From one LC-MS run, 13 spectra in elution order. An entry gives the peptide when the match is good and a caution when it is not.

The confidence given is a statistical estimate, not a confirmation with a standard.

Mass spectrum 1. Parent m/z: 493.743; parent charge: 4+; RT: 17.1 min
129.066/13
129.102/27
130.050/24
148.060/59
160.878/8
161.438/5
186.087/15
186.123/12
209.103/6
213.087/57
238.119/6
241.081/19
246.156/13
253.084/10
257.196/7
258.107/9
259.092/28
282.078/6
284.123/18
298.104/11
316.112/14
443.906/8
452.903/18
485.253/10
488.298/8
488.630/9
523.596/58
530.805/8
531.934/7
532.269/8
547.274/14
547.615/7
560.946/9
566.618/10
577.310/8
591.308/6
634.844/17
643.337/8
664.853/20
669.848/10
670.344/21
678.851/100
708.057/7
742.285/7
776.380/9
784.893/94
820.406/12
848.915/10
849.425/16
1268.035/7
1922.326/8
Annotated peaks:
129.07,GA internal
129.10,b2++
130.05,y1-H2O
148.06,y1
186.09,QG internal
186.12,KG internal
213.09,PD internal
257.20,b2
258.11,y2-H2O
259.09,y2-NH3
284.12,APD internal
316.11,y3-NH3
452.90,b13+++
485.25,b14+++
523.60,b15+++
547.27,b16+++
577.31,b10-H2O++
643.34,b12++
669.85,b13-H2O++
670.34,b13-NH3++
678.85,b13++
776.38,b15-NH3++
784.89,b15++
820.41,b16++
848.92,b17++
Assignment: KKKGDDQSRQGGAPDAGQE (0.90)
Molecular formula: C78H130N28O32
Intensity explained: 73%
Protein: T-complex protein 1 subunit gamma (CCT3, P49368)
Neutral mass: 1970.943 Da

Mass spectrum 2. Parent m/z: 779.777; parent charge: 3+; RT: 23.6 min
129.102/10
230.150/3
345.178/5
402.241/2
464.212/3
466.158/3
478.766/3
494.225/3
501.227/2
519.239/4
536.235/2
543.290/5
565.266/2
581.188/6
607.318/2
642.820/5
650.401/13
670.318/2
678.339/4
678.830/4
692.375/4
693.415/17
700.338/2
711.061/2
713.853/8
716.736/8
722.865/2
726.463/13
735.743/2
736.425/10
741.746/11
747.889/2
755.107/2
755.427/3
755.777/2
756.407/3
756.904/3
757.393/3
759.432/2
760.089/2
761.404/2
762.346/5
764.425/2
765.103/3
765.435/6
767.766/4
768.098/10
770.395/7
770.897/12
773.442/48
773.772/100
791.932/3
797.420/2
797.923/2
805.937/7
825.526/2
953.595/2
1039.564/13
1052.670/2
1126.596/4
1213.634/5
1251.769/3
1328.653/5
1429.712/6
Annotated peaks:
402.24,y4
478.77,b7++
543.29,b8++
607.32,b9++
650.40,y17+++
692.38,b11++
693.42,y18+++
700.34,b5
726.46,y7
747.89,b12-NH3++
756.41,b12++
756.90,b12++ 13C
773.44,prec-H2O+++
773.77,prec-NH3+++
797.42,b13-NH3++
797.92,b13-NH3++ 13C
805.94,b13++
825.53,y8
953.60,y9
1052.67,y10
1213.63,b9
1251.77,y12
Assignment: EEERRKKEQAVQVPVKGRGL at M+1 (0.90)
Molecular formula: C99H174N34O31
Intensity explained: 56%
Protein: Protein PRRC2B (PRRC2B, Q5JSZ5)
Neutral mass: 2336.309 Da (M+1 peak)

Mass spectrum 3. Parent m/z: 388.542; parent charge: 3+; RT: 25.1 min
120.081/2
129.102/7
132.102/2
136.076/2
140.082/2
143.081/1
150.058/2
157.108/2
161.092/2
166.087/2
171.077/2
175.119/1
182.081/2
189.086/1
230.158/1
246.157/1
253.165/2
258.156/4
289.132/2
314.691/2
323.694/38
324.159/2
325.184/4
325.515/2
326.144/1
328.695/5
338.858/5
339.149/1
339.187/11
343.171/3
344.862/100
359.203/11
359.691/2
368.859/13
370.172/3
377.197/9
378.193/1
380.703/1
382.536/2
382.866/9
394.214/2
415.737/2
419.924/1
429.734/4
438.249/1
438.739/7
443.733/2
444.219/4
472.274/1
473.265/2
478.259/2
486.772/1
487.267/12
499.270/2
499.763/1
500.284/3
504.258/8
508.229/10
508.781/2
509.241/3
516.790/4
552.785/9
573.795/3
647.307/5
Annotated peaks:
150.06,y1
230.16,a2
258.16,b2
289.13,y2-NH3
324.16,y5-NH3++
328.70,b5++
359.20,a3
370.17,b3-NH3
377.20,y3
380.70,y6-NH3++
382.54,prec-H2O+++
382.87,prec-NH3+++
394.21,b6++
429.73,b7++
499.27,b8-NH3++
500.28,b4
504.26,y8++
647.31,y5-NH3
Assignment: RTEIRMARM (0.99)
Molecular formula: C46H86N18O13S2
Intensity explained: 20%
Protein: Large ribosomal subunit protein uL30 (RPL7, P18124)
Neutral mass: 1162.604 Da

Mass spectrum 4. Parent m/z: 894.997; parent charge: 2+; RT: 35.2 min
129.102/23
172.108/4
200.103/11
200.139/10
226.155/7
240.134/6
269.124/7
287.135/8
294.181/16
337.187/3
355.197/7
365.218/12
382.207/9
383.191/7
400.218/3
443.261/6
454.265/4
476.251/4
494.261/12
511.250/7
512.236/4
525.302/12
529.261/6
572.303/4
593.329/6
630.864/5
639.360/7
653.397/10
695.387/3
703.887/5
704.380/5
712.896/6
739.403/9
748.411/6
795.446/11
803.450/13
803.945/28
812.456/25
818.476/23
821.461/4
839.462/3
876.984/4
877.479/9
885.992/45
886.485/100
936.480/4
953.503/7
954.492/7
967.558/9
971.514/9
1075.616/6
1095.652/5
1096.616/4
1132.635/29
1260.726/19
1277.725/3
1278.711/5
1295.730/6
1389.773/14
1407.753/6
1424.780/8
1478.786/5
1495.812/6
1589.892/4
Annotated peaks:
172.11,a2
200.10,b2
200.14,AK internal
226.16,PK internal
269.12,b3-H2O
287.14,b3
294.18,y2
355.20,GSLP internal
365.22,y3
382.21,b4-H2O
383.19,b4-NH3
400.22,b4
454.27,PKVE internal
476.25,y4-H2O
494.26,y4
511.25,b5-H2O
512.24,b5-NH3
525.30,PKVEA internal
529.26,b5
593.33,y5
630.86,y12++
639.36,b13-H2O++
653.40,PKVEAK internal
695.39,y13++
703.89,b14-H2O++
704.38,b14-NH3++
712.90,b14++
739.40,b15-H2O++
748.41,b15++
795.45,y15++
803.45,b16-H2O++
803.95,b16-NH3++
812.46,b16++
818.48,y7
885.99,prec-H2O++
886.49,prec-NH3++
953.50,b10-H2O
954.49,b10-NH3
971.51,b10
1075.62,y10
1132.64,y11
1260.73,y12
1277.73,b13-H2O
1278.71,b13-NH3
1295.73,b13
1389.77,y13
1407.75,b14-NH3
1424.78,b14
1478.79,b15-NH3
1495.81,b15
1589.89,y15
Assignment: QASIEKGGSLPKVEAKF (0.99)
Molecular formula: C80H133N21O25
Intensity explained: 88%
Protein: Nucleophosmin (NPM1, P06748)
Neutral mass: 1787.979 Da

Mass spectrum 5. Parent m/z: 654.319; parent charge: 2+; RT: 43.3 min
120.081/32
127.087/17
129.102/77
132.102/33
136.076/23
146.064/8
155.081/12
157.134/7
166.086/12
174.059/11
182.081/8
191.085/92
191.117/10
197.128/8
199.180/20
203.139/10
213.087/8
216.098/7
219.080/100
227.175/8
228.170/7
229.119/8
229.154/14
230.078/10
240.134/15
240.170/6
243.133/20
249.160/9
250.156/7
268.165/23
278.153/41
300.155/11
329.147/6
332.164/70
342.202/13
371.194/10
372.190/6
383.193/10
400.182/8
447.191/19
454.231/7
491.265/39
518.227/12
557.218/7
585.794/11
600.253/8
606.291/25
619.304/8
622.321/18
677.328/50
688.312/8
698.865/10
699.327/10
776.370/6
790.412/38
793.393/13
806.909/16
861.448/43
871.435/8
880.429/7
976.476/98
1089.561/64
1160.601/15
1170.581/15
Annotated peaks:
155.08,b2-CH4SO
191.09,a2
219.08,b2
228.17,VK internal
229.12,LD internal
230.08,DGG internal
268.17,b3-CH4SO
278.15,y2
300.16,ALD internal
329.15,DGGV internal
332.16,b3
371.19,ALDA internal
383.19,b4-CH4SO
447.19,b4
454.23,b5-CH4SO
491.27,y5
518.23,b5
606.29,y6
622.32,prec-CH4SO++
677.33,y7
790.41,y8
861.45,y9
976.48,y10
1089.56,y11
1160.60,y12
Assignment: M(ox)ALDALADGGVKM (0.99)
Molecular formula: C54H94N14O19S2
Intensity explained: 61%
Protein: Pyrroline-5-carboxylate reductase 2 (PYCR2, Q96C36)
Neutral mass: 1306.623 Da

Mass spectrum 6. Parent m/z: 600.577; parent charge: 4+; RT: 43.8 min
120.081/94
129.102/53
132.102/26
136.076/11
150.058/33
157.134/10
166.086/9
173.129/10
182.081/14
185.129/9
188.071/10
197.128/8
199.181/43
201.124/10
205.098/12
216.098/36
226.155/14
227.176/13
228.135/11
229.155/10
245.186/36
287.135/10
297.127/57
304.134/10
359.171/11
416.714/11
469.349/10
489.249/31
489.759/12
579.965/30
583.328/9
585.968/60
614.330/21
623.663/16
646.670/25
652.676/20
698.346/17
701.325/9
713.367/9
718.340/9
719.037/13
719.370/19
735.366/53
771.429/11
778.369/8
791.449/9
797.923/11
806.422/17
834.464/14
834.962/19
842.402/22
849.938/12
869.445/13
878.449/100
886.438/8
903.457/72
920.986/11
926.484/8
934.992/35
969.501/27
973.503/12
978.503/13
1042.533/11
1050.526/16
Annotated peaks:
120.08,imm F
132.10,y1
227.18,y2-H2O
245.19,y2
287.14,SQA internal
469.35,b4
585.97,b16+++
623.66,b17+++
652.68,b18+++
719.04,b20+++
719.37,b20+++ 13C
771.43,y8-NH3
806.42,b14++
849.94,b15++
869.45,b16-H2O++
878.45,b16++
926.48,b17-NH3++
934.99,b17++
969.50,b18-H2O++
978.50,b18++
1042.53,b19++
Assignment: KIVKPNGEKPDEFESGISQALL (0.90)
Molecular formula: C107H175N27O35
Intensity explained: 41%
Protein: Small ribosomal subunit protein eS7 (RPS7, P62081)
Neutral mass: 2398.279 Da

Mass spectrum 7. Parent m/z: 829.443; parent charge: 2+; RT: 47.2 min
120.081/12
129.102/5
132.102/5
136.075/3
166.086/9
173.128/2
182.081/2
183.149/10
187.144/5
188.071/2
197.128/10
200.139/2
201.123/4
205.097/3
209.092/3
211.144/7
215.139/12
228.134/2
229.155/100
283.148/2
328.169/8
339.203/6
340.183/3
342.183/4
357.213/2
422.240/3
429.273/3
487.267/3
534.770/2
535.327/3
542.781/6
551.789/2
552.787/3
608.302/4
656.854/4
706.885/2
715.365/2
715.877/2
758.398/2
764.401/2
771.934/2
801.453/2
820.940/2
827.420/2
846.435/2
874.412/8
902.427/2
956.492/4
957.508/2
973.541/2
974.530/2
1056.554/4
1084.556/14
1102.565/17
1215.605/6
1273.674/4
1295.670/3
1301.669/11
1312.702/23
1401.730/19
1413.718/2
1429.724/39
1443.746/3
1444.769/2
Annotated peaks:
132.10,y1
136.08,imm Y
187.14,a2
197.13,b2-H2O
211.14,y2-H2O
215.14,b2
229.16,y2
328.17,b3-H2O
339.20,y3-H2O
340.18,y3-NH3
342.18,MPL internal
357.21,y3
542.78,y10-H2O++
551.79,y10++
656.85,y12++
715.37,b13++
1084.56,y10-H2O
1102.57,y10
1273.67,a12
1295.67,y12-NH3
1301.67,b12
1312.70,y12
1401.73,a13
1429.72,b13
1443.75,y13
Assignment: LTMPLPRYGSGQQPL (0.90)
Molecular formula: C74H120N20O21S
Intensity explained: 71%
Protein: Protein PRRC2B (PRRC2B, Q5JSZ5)
Neutral mass: 1656.871 Da

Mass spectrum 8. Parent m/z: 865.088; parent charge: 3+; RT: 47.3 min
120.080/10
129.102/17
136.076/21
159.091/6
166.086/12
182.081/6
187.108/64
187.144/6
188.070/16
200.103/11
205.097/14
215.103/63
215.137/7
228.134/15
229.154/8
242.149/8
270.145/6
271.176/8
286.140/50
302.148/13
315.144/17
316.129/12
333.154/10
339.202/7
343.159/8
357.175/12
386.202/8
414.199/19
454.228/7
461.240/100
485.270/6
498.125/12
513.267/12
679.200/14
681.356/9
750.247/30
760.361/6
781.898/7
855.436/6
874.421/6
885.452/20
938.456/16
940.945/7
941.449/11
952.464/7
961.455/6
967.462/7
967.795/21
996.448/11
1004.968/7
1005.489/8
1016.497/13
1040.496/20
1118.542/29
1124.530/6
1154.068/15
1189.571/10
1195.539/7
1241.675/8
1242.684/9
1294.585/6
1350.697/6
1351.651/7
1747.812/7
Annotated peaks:
159.09,imm W
187.11,a2
200.10,AQ internal
205.10,y1
215.10,b2
228.13,VQ internal
242.15,IQ internal
286.14,b3
315.14,y2-H2O
316.13,y2-NH3
333.15,y2
339.20,PIQ internal
343.16,QDV internal
357.18,b4
386.20,a5
414.20,b5
454.23,PIQD internal
485.27,a6
513.27,b6
681.36,PIQDVQ internal
885.45,y7
940.95,y15++
941.45,y15++ 13C
996.45,y16-NH3++
1004.97,y16++
1040.50,y17++
1118.54,y19++
1154.07,y20++
1189.57,y21++
1350.70,y11
Assignment: DVAAGVAQC(cam)EIQEHAKPIQDVQW at M+1 (0.99)
Molecular formula: C112H174N32O37S
Intensity explained: 53%
Protein: WD repeat-containing protein 11 (WDR11, Q9BZH6)
Neutral mass: 2592.242 Da (M+1 peak)

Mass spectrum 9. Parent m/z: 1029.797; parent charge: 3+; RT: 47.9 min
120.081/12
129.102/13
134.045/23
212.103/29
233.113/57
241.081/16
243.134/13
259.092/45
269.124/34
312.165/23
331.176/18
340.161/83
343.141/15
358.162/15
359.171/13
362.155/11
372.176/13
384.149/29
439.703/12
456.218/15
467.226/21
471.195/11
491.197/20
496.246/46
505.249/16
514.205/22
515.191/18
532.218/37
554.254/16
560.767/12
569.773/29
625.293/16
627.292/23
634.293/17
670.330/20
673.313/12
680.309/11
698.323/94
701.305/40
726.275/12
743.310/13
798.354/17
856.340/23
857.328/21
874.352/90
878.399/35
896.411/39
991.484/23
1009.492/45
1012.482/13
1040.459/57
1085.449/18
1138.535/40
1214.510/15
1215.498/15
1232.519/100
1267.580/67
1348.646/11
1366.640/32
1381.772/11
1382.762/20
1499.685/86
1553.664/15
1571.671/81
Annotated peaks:
120.08,imm F
134.05,y1
212.10,PGG internal
233.11,y2
269.12,b3-H2O
340.16,PGGGA internal
343.14,GGMP internal
358.16,EEV internal
359.17,PGGF internal
362.16,y3
372.18,IEE internal
384.15,b5-NH3
467.23,PPSGGA internal
491.20,y4
514.21,b6-H2O
515.19,b6-NH3
532.22,b6
743.31,b9
856.34,b10-H2O
857.33,b10-NH3
874.35,b10
1085.45,b13
1214.51,b14-H2O
1215.50,b14-NH3
1232.52,b14
1553.66,b19-H2O
1571.67,b19
Assignment: QSAGGMPGGMPGGFPGGGAPPSGGASSGP(ox)TIEEVD at M+1 (0.25); QSAGGMPGGMPGGFPGGGAP(ox)PSGGASSGPTIEEVD at M+1 (0.25); QSAGGMPGGMPGGFPGGGAPP(ox)SGGASSGPTIEEVD at M+1 (0.25); QSAGGMPGGMPGGFP(ox)GGGAPPSGGASSGPTIEEVD at M+1 (0.15)
Localization is not certain.
Protein: Heat shock cognate 71 kDa protein (HSPA8, P11142)
Neutral mass: 3086.369 Da (M+1 peak)

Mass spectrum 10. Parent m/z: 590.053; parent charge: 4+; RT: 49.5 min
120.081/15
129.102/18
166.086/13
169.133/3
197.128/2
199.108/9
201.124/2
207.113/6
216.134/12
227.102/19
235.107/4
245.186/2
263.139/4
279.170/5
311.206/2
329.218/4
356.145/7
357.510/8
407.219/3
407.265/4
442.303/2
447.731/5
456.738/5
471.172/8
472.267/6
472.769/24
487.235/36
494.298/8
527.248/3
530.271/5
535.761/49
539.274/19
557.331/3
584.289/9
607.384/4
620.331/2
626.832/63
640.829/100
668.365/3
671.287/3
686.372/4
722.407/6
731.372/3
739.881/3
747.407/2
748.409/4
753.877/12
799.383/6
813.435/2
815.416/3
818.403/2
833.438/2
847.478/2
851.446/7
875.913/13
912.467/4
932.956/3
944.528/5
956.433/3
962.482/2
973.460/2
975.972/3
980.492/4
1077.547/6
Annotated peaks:
120.08,imm F
166.09,y1
199.11,EP-CO internal
201.12,LS internal
216.13,SK internal
227.10,EP internal
263.14,b6+++
279.17,y2
311.21,LSK-H2O internal
329.22,LSK internal
356.15,PEE internal
357.51,b9+++
407.27,y3
442.30,LSKL internal
471.17,PEED internal
487.24,b8++
494.30,y4
530.27,y9-H2O++
535.76,b9++
539.27,y9++
584.29,b10++
607.38,y5
640.83,b11++
671.29,PEEDLS internal
722.41,y6
731.37,b19+++
753.88,b13++
818.40,b14++
833.44,y7-H2O
851.45,y7
875.91,b15++
956.43,b8-NH3
962.48,y8-H2O
973.46,b8
975.97,b17++
980.49,y8
1077.55,y9
Assignment: MQRQSRGEPPLPEEDLSKLF (0.99)
Molecular formula: C102H165N29O33S
Intensity explained: 69%
Protein: Eukaryotic translation initiation factor 3 subunit H (EIF3H, O15372)
Neutral mass: 2356.183 Da

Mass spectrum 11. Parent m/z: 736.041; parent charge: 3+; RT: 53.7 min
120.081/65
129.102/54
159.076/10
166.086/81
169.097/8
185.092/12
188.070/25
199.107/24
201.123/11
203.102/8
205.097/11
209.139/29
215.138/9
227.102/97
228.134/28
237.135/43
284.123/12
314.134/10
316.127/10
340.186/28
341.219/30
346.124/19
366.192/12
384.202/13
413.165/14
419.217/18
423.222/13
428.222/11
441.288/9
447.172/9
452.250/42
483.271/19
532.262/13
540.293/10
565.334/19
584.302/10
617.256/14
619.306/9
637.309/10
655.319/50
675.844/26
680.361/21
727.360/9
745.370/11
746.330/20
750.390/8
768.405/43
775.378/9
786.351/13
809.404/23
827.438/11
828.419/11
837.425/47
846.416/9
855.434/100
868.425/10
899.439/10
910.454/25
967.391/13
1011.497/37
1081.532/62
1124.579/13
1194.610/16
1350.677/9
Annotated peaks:
120.08,imm F
159.08,SA internal
166.09,y1
185.09,SP internal
199.11,PE-CO internal
201.12,LS internal
203.10,TT internal
209.14,a2
215.14,IT internal
227.10,PE internal
237.14,b2
314.13,SPE internal
340.19,PEI internal
346.12,TED internal
366.19,b3-H2O
384.20,b3
419.22,b8-H2O++
428.22,b8++
447.17,TTED internal
452.25,y4
483.27,b4
532.26,b10-H2O++
540.29,b5
565.33,y5
637.31,b6-H2O
655.32,b6
675.84,y12++
680.36,y6
750.39,b7-H2O
768.41,b7
809.40,y7
827.44,a8
837.43,b8-H2O
855.43,b8
868.43,b16-H2O++
910.45,y8
1011.50,y9
1081.53,b10
1124.58,y10
1194.61,b11
1350.68,y12
Assignment: HVFVGDLSPEITTEDIKSAF at M+1 (0.99)
Molecular formula: C100H153N23O33
Intensity explained: 76%
Protein: Nucleolysin TIAR (TIAL1, Q01085)
Neutral mass: 2205.101 Da (M+1 peak)

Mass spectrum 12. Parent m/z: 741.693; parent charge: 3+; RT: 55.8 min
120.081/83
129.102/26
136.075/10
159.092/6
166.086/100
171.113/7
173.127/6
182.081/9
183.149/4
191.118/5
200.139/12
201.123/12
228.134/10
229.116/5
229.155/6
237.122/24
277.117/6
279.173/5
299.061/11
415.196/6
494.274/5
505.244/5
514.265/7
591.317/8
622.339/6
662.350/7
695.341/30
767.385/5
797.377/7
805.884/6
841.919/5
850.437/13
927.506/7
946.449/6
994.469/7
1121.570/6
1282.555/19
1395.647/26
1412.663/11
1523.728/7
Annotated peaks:
120.08,imm F
166.09,y1
171.11,b2
173.13,LS-CO internal
201.12,LS internal
229.12,DL internal
237.12,y2
277.12,FE internal
494.27,b5
622.34,b6
797.38,b15-NH3++
805.88,b15++
850.44,b8
1282.56,b12
1395.65,b13
1523.73,b14
Assignment: VASVHQDLSDDDIKSVFEAF at M+1 (0.99)
Molecular formula: C98H148N24O35
Intensity explained: 61%
Protein: Poly(U)-binding-splicing factor PUF60 (PUF60, Q9UHX1)
Neutral mass: 2222.057 Da (M+1 peak)

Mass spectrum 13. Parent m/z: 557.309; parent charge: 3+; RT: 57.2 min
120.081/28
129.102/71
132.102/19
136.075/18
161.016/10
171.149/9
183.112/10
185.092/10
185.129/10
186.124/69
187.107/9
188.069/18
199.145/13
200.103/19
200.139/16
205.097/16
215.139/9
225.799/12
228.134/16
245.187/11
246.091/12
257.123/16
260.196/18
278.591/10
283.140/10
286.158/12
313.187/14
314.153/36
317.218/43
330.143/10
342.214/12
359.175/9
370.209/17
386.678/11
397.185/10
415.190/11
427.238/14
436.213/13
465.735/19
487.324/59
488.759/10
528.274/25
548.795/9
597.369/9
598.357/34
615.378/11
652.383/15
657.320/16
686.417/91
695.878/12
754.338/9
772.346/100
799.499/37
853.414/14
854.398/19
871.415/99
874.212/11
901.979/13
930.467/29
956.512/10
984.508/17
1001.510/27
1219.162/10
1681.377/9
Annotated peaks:
132.10,y1
185.13,IA internal
186.12,GK internal
200.10,AQ internal
200.14,NI-CO internal
228.13,NI internal
257.12,AQG internal
260.20,y2
283.14,b3-H2O
313.19,IAQ internal
317.22,y3
370.21,IAQG internal
386.68,b7++
397.19,b4-H2O
415.19,b4
436.21,b8++
487.32,y5
528.27,b5
598.36,y6-NH3
615.38,y6
657.32,b6
686.42,y7
754.34,b7-H2O
772.35,b7
799.50,y8
853.41,b8-H2O
854.40,b8-NH3
871.42,b8
984.51,b9
Assignment: N(deam)GKNIEDVIAQGIGKL (0.80); NGKN(deam)IEDVIAQGIGKL (0.15)
Localization is not certain.
Protein: Large ribosomal subunit protein P2 (RPLP2, P05387)
Neutral mass: 1668.905 Da

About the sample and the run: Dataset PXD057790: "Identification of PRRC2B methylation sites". The sample originates from Homo sapiens. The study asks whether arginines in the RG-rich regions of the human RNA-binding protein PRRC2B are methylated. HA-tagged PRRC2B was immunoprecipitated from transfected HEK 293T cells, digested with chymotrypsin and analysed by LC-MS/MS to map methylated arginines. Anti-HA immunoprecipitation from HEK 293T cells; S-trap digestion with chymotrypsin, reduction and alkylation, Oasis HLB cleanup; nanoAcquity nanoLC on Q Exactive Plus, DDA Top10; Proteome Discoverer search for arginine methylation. Conditions of this sample: strain: HEK 293T; extract: chymotrypsin digest. Proteins were proteolysed with chymotrypsin. The peptide ions were fragmented by HCD.